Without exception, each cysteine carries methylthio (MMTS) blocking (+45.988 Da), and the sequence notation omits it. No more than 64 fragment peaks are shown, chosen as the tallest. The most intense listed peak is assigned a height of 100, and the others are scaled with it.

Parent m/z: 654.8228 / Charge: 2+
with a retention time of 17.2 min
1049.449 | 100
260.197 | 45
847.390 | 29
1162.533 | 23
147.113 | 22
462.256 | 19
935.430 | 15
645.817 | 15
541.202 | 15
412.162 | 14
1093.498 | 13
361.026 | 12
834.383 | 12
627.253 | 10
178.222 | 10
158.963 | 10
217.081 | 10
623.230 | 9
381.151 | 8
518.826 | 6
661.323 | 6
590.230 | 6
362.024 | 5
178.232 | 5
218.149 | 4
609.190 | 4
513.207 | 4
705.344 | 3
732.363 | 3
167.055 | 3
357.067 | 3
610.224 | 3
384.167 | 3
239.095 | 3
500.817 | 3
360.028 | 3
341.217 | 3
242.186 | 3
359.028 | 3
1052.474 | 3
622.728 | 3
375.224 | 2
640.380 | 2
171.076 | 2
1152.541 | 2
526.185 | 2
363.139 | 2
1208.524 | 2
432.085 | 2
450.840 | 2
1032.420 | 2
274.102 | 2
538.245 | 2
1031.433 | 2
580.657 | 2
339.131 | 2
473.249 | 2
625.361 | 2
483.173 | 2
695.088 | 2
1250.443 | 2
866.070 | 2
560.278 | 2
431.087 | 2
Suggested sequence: RSQTSTADSDLK 99%
Error: -0.5 ppm | Share of listed intensity explained: 54% | Bonds covered: 9 of 11 | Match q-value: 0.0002 | From protein: MAP/microtubule affinity-regulating kinase 3 (Mark3, Q03141) | Species: Mus musculus | Precursor neutral mass: 1307.631 Da | Residues the ladder does not order: S2-T4
Fragment ions: 147.11 (y1), 242.19 (y2-H2O), 260.20 (y2), 274.10 (internal ADS), 375.22 (y3), 462.26 (y4), 473.25 (b4), 560.28 (b5), 645.82 (parent-H2O(2+)), 661.32 (b6), 732.36 (b7), 847.39 (b8), 1031.43 (b10-H2O), 1032.42 (b10-NH3), 1049.45 (b10), 1152.54 (y11), 1162.53 (b11)

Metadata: The biological material was derived from Mus musculus. Sample conditions: strain: TSGFP trophoblast stem cell line; material: trophoblast stem cells; genotype: Tbl1x-3xFlag overexpression; treatment: PD0325901; dose: 3 µM; extract: anti-FLAG co-immunoprecipitation of nuclear extract, on-bead digest; method: Orbitrap Fusion Lumos. Digestion protease: trypsin. Ions fragmented via HCD.